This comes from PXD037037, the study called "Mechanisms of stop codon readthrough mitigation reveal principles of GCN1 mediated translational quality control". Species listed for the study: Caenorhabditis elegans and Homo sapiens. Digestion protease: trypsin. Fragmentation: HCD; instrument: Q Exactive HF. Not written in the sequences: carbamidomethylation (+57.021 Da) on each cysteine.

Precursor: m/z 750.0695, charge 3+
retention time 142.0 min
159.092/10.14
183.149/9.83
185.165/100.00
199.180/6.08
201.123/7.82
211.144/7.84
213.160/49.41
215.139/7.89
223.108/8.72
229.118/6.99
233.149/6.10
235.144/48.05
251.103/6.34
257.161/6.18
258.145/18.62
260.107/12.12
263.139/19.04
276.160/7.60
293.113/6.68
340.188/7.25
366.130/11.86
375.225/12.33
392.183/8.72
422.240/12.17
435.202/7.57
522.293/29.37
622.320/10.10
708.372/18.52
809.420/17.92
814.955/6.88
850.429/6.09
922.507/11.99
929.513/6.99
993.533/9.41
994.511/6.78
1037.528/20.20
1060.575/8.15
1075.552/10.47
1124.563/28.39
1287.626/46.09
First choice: VYELDGLRELPLEVAEFQK [90%]
PTMs: none
Molecular formula: C103H162N24O32
Precursor mass error: +3.5 ppm
Bonds covered: 8 of 18
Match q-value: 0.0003
Protein: Ubiquitin carboxyl-terminal hydrolase ubh-4 (ubh-4, Q09444)
Species: Caenorhabditis elegans
Precursor neutral mass: 2247.187 Da
Marked peaks:
159.092/10.14 none
183.149/9.83 none
185.165/100.00 none
199.180/6.08 none
201.123/7.82 none
211.144/7.84 none
213.160/49.41 none
215.139/7.89 none
223.108/8.72 none
229.118/6.99 none
233.149/6.10 none
235.144/48.05 a2
251.103/6.34 none
257.161/6.18 y2-18
258.145/18.62 y2-17
260.107/12.12 none
263.139/19.04 b2
276.160/7.60 none
293.113/6.68 none
340.188/7.25 internal ELP
366.130/11.86 none
375.225/12.33 none
392.183/8.72 b3
422.240/12.17 y3
435.202/7.57 none
522.293/29.37 none
622.320/10.10 y5
708.372/18.52 none
809.420/17.92 none
814.955/6.88 y14^2+
850.429/6.09 y7
922.507/11.99 none
929.513/6.99 none
993.533/9.41 y17^2+
994.511/6.78 none
1037.528/20.20 none
1060.575/8.15 y9
1075.552/10.47 b9
1124.563/28.39 none
1287.626/46.09 none